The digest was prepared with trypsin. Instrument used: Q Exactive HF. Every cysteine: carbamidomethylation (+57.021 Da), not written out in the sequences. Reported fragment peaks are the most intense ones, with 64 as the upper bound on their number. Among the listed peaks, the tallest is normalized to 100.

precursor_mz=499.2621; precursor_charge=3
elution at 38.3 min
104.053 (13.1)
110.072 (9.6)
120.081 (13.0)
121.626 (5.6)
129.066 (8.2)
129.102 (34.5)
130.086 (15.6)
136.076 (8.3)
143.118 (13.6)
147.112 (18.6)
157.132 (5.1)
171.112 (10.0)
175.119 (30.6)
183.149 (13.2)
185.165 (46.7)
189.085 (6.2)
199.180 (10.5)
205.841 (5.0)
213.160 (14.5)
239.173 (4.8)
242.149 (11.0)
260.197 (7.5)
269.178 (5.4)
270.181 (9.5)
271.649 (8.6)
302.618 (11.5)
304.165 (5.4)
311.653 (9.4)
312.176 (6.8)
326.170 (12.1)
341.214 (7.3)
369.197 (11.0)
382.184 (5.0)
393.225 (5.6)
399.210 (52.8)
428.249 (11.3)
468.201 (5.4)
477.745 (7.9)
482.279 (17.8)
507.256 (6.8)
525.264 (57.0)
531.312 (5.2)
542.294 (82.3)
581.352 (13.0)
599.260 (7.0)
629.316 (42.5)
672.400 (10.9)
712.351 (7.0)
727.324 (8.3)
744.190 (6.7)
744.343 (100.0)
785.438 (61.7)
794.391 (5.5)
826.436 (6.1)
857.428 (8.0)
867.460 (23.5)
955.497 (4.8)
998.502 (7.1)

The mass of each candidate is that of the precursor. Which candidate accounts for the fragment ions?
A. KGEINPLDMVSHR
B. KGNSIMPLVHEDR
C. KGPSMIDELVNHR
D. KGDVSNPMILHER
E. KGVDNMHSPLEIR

A

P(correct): 99%
Annotated peaks:
mz,ion
744.343,y6
542.294,b5
525.264,b5-NH3
399.210,y3
629.316,y5
175.119,y1
867.460,b8
104.053,imm(M)
326.170,PLD internal
428.249,b4
110.072,imm(H)
271.649,b5 2+
727.324,y6-NH3
857.428,y7
477.745,y8 2+
998.502,b9
312.176,y2
382.184,y3-NH3